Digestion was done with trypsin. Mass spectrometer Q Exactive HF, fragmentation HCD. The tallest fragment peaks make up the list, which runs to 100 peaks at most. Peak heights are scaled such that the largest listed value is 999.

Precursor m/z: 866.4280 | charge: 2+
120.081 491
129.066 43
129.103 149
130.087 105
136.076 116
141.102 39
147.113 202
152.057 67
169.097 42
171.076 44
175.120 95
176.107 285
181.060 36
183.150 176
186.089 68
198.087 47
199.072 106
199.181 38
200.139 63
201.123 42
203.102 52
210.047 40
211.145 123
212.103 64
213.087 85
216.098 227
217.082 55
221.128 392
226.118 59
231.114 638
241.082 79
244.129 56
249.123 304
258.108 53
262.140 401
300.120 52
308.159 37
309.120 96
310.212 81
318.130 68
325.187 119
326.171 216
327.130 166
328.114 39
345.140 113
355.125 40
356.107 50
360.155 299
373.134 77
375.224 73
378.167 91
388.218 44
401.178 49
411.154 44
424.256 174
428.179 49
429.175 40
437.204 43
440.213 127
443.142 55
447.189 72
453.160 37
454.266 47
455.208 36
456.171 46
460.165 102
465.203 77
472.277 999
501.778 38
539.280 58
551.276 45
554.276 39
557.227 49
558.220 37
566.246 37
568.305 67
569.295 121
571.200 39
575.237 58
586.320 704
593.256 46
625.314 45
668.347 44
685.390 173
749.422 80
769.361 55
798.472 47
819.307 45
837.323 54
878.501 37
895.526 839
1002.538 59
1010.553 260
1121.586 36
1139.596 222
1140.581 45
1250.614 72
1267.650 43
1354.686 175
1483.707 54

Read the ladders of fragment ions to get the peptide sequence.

The neutral mass is 1730.841 Da for the 2+ precursor at m/z 866.4280.

Stepping through the y ions from the C-terminus, beginning from water plus a proton (19.018):
y1 147.113: +128.095 = K
y2 262.140: +115.027 = D
y3 375.224: +113.084 = L/I
y4 472.277: +97.053 = P
y5 586.320: +114.043 = N
y6 685.390: +99.070 = V
y7 798.472: +113.082 = L/I
y8 895.526: +97.054 = P
y9 1010.553: +115.027 = D
y10 1139.596: +129.043 = E
y11 1267.650: +128.054 = Q
y12 1354.686: +87.036 = S
From the end of the y ladder to the whole peptide (MH+): 377.16 = a stretch that the mass alone does not identify

Take a proton (1.007) as the start and read the b series from the N-terminus:
b2 249.123: +248.116 = a gap that may be F + T (this step gives no order)
b3 378.167: +129.044 = E
b4 465.203: +87.036 = S
b5 593.256: +128.053 = Q
b7 837.323: +244.067 = a gap that may be D + E (this step gives no order)

Combined: <248.116>ESQEDPLVNPLDK. These steps give only the mass of each gap. L stands for leucine or isoleucine, which have the same mass.

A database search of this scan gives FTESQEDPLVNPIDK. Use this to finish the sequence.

- FT: calculated 248.116, observed 248.116
Peptide mass: 1730.836 Da (calculated).

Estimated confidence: secure, 99%
Identified fragments: {"imm(F)": 120.081, "y1-H2O": 129.103, "y1-NH3": 130.087, "y1": 147.113, "int. PL-CO": 183.150, "int. SQ-H2O": 198.087, "int. ES-H2O": 199.072, "int. PL": 211.145, "int. NP": 212.103, "int. DP": 213.087, "int. SQ": 216.098, "int. ES": 217.082, "a2": 221.128, "b2-H2O": 231.114, "y2-H2O": 244.129, "b2": 249.123, "int. QE": 258.108, "y2": 262.140, "int. TES-H2O": 300.120, "int. PLV": 310.212, "int. TES": 318.130, "int. NPI": 325.187, "int. DPL": 326.171, "int. ESQ-H2O": 327.130, "int. ESQ": 345.140, "int. QED-H2O": 355.125, "b3-H2O": 360.155, "int. QED": 373.134, "y3": 375.224, "b3": 378.167, "int. PLVN": 424.256, "a4": 437.204, "int. NPID": 440.213, "b4-H2O": 447.189, "y4-H2O": 454.266, "int. SQED": 460.165, "b4": 465.203, "y4": 472.277, "y5-H2O": 568.305, "y5-NH3": 569.295, "y5": 586.320, "b5": 593.256, "y6": 685.390, "y7": 798.472, "b7": 837.323, "y8-NH3": 878.501, "y8": 895.526, "y9": 1010.553, "y10-H2O": 1121.586, "y10": 1139.596, "y11": 1267.650, "y12": 1354.686}